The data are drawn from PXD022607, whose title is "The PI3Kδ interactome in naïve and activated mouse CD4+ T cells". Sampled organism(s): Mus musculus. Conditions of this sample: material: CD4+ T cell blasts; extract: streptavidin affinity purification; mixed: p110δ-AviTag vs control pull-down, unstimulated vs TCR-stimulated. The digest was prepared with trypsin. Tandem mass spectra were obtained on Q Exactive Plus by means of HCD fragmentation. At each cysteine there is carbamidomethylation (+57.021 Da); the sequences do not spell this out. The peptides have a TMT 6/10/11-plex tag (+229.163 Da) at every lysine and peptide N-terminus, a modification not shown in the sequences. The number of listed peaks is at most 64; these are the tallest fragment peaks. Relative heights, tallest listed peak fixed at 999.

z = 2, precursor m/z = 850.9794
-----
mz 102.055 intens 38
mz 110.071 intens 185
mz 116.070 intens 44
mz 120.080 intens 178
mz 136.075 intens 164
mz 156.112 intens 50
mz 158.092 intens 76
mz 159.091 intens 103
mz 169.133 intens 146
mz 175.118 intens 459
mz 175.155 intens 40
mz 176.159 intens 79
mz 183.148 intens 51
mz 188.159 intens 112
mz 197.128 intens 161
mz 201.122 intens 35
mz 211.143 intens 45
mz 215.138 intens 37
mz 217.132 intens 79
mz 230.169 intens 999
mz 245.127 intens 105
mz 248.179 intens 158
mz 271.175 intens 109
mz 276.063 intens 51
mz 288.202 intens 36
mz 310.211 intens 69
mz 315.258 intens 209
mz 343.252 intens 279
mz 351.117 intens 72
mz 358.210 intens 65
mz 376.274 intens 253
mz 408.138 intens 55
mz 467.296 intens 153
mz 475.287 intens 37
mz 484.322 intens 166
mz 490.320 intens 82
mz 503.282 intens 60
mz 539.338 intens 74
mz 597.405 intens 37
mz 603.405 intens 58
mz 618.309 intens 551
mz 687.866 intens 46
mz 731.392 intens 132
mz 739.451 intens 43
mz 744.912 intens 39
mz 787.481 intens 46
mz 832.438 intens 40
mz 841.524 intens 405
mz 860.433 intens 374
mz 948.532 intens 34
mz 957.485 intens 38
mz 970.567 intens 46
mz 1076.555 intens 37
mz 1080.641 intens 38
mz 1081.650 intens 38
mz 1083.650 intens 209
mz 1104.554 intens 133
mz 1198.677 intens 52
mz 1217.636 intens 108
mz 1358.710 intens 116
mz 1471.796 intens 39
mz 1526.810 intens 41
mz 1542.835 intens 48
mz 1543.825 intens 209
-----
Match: LCDIQ[Deamidated]PFLPVLR (99%)
Theoretical neutral mass: 1699.9534 Da | Intensity explained: 72% | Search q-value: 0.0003 | Stretches of unproven order: P9-V10
Fragment ions:
immonium F 120.08
y1-NH3 158.09
internal PV-CO 169.13
y1 175.12
internal LP-CO 183.15
internal PV 197.13
internal LP 211.14
internal PF-CO 217.13
tag ion 230.17
internal PF 245.13
y2-NH3 271.18
internal CD 276.06
y2 288.20
internal LPV 310.21
a1 315.26
b1 343.25
internal PFL 358.21
y4-NH3 467.30
a2 475.29
y4 484.32
b2 503.28
y5 597.41
b3 618.31
b4 731.39
a5 832.44
y7 841.52
b5 860.43
b6 957.49
y8 970.57
a7 1076.56
y9 1083.65
b7 1104.55
y10 1198.68
b8 1217.64
y11 1358.71